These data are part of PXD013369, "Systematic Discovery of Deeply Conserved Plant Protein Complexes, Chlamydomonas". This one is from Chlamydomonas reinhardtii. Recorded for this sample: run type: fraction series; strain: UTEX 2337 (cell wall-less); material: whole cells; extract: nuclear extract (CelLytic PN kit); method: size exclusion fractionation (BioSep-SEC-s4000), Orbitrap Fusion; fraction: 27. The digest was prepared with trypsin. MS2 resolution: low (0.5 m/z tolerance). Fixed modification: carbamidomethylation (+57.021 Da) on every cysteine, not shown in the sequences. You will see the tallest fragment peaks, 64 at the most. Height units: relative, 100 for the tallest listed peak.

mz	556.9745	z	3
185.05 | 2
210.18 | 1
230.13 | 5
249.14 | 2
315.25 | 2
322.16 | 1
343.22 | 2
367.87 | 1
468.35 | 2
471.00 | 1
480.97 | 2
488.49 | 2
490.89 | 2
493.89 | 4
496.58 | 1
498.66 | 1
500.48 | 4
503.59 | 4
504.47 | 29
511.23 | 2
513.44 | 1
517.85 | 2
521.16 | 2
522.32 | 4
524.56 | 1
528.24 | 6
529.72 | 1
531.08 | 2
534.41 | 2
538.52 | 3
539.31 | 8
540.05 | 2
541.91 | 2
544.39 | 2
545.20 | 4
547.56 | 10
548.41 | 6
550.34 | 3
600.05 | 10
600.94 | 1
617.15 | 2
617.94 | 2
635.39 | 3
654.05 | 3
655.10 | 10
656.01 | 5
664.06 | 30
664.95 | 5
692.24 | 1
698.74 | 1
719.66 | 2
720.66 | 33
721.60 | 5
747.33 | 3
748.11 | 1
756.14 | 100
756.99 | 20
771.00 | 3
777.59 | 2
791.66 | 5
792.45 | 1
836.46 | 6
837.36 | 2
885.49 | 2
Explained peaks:
| m/z | ion |
|---|---|
| 522.32 | y4 |
| 635.39 | y5 |
| 493.89 | y8²⁺ |
| 550.34 | y9²⁺ |
| 600.05 | y10²⁺ |
| 664.06 | y11²⁺ |
| 720.66 | y12²⁺ |
| 756.14 | y13²⁺ |
| 791.66 | y14²⁺ |
| 230.13 | b3 |
| 504.47 | y13³⁺ or y4-H2O |
Sequences that fit:
* SAALQVLHDVICSKK (prob. 0.99)
Modified residues: only the fixed ones
Theoretical neutral mass: 1667.9029 Da
Precursor mass error: -0.7 ppm
Matched intensity: 58%
Bond coverage: 9 of 14
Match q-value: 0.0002
From protein: Eukaryotic translation initiation factor 3 subunit A (CHLRE_13g564250v5, A0A2K3CZ51)
Organism: Chlamydomonas reinhardtii
Residues the ladder does not order: H8-V10, C12-K15